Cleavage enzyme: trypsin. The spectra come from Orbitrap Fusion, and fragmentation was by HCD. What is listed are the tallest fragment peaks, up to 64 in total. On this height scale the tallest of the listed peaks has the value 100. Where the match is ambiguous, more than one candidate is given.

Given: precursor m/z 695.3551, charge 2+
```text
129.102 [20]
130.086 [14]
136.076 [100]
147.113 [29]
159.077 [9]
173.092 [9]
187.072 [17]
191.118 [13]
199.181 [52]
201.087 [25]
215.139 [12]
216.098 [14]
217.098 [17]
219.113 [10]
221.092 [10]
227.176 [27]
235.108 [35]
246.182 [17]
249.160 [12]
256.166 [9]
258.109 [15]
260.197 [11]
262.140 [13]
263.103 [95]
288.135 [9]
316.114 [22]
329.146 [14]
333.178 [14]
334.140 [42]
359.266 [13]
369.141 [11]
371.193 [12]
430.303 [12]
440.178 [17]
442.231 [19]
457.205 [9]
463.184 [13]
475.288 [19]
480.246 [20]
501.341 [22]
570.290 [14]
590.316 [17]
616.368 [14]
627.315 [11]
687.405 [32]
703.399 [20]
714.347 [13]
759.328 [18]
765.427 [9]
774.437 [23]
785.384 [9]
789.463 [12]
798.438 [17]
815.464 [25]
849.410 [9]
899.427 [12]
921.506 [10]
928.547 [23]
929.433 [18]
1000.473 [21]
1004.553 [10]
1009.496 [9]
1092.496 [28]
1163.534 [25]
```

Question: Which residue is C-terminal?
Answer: K (lysine).

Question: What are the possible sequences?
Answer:
* ILYTNASFFADK | 99%

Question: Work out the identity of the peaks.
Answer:
147.113	y1
262.140	y2
333.178	y3
480.246	y4
627.315	y5
714.347	y6
785.384	y7
899.427	y8
1000.473	y9
1163.534	y10
227.176	b2
129.102	y1-H2O
130.086	y1-NH3
199.181	a2
136.076	imm(Y)
Looks chimeric with: FDAELQADAALVK (2+), giving y2 246.182, b2 263.103, b3 334.140, y3 359.266, y4 430.303, b4 463.184, y5 501.341, y6 616.368, y7 687.405, y8 815.464, y9 928.547